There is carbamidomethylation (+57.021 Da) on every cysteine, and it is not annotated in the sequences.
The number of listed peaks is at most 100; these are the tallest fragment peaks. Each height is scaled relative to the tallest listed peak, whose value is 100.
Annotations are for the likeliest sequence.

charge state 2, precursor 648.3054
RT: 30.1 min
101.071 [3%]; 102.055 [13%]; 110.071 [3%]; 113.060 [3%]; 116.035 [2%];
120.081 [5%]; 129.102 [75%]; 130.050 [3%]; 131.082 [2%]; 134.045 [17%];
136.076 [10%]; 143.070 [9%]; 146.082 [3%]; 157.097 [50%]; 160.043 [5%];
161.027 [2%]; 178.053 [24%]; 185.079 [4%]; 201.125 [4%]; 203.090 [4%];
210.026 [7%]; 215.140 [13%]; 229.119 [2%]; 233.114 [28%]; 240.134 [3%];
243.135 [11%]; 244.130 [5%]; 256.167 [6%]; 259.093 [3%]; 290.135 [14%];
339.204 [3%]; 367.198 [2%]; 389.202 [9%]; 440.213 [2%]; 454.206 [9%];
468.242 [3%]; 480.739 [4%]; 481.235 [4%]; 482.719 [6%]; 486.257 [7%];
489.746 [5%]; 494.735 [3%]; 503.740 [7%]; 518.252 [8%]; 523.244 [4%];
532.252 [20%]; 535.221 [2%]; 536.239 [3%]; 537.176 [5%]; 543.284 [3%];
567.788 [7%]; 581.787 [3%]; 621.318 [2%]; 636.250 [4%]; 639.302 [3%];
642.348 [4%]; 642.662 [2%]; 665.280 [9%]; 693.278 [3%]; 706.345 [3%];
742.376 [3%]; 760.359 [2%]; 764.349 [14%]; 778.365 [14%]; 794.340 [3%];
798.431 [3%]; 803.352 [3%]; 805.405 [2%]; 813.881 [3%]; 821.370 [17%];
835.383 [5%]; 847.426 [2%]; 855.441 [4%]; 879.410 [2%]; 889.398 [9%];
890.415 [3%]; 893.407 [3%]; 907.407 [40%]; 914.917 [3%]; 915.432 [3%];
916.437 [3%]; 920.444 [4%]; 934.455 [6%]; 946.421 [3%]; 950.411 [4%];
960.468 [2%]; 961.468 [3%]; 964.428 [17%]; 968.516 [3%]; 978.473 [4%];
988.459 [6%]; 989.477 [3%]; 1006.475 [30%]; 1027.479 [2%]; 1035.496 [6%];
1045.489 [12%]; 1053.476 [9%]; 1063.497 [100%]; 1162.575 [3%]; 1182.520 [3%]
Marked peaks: y1 +D at 134.045, y2 +V at 233.114, y3 +G at 290.135, y4 +V at 389.202, y5 +E at 518.252, y9 at 1053.476, y10 +E at 1182.520, b2 +LE at 243.135, b4 +KD at 486.257, b6 +YE at 778.365, b7 +E at 907.407, b7++ at 454.206, b8 +V at 1006.475, b8++ at 503.740, b9 +G at 1063.497, b9++ at 532.252, b10 +V at 1162.575, b10++ at 581.787, y1-H2O at 116.035, b4-H2O at 468.242, b6-H2O at 760.359, b7-H2O at 889.398, b8-H2O at 988.459, b8-H2O++ at 494.735, b9-H2O at 1045.489, b9-H2O++ at 523.244, a2 at 215.140, a7 at 879.410, a9 at 1035.496, prec-H2O++ at 639.302, VG-CO internal at 129.102, VG internal at 157.097, EV-CO internal at 201.125, EV internal at 229.119, KD internal at 244.130, VGV internal at 256.167, EE internal at 259.093, EKDY internal at 536.239, immonium E at 102.055, immonium Y at 136.076
Top hit: LEKDYEEVGVD
Certainty: 0.99
Next best: n/a
Formula: C56H86N12O23
Calculated monoisotopic mass: 1294.5929 Da
Intensity explained: 67%
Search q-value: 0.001
Precursor neutral mass: 1294.596 Da
Order taken from the database: K3-D4, Y5-E6

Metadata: Species of origin: Homo sapiens. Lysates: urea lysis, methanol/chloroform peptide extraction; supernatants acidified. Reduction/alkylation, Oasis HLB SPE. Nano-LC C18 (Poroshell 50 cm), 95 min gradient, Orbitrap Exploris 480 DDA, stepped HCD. Experimental condition: genotype: wild type. Protease: none. Instrument = Orbitrap Exploris 480.